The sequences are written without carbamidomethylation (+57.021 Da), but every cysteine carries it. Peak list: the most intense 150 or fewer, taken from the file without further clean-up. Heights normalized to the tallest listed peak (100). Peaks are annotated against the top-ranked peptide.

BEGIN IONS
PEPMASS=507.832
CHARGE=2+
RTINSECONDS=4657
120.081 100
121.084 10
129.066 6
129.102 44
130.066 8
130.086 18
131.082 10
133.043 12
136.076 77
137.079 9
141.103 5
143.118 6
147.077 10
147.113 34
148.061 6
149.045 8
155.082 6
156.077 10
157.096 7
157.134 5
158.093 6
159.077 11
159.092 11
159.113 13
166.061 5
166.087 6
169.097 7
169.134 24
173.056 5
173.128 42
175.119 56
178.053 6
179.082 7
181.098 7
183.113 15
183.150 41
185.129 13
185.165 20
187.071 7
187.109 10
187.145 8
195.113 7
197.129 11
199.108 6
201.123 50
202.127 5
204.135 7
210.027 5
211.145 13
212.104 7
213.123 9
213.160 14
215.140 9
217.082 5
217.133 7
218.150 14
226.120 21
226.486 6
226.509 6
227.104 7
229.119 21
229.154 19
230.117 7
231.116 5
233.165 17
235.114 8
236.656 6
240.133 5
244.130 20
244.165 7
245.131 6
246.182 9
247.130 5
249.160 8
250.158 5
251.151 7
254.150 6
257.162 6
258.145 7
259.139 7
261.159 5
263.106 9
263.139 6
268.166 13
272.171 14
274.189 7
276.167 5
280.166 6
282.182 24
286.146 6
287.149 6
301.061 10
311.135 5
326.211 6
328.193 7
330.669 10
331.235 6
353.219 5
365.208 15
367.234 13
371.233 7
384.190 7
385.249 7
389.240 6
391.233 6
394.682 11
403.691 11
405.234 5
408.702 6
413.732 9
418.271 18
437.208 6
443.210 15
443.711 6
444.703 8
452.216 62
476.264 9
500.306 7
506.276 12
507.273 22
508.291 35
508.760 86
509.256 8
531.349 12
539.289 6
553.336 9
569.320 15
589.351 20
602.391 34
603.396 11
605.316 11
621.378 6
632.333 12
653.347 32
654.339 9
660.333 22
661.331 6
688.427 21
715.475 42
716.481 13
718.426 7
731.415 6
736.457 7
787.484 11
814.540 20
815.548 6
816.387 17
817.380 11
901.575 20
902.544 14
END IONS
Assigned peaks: 147.113 y1 +K, 218.150 y2 +A, 331.235 y3 +I, 418.271 y4 +S, 531.349 y5 +L, 602.391 y6 +A, 715.475 y7 +L, 814.540 y8 +V, 901.575 y9 +S, 201.123 b2 +LS, 129.102 y1-18, 130.086 y1-17, 183.113 b2-18, 282.182 b3-18, 173.128 a2, 202.127 b2+i, 603.396 y6+i, 716.481 y7+i, 815.548 y8+i
What it could be:
1) LSVLALSIAK, confident, 99%
Modifications: none
Calculated monoisotopic mass: 1013.6485 Da
Share of listed intensity explained: 21%
Bonds covered: 9 of 9
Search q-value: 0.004
Precursor neutral mass: 1013.649 Da
Termini: one end was not made by the enzyme

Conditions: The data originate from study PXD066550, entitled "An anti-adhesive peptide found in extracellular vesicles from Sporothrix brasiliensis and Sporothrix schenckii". Organism(s): Sporothrix sp. Proteolysis was carried out with trypsin. Spectra from Orbitrap Exploris 480, fragmentation method HCD.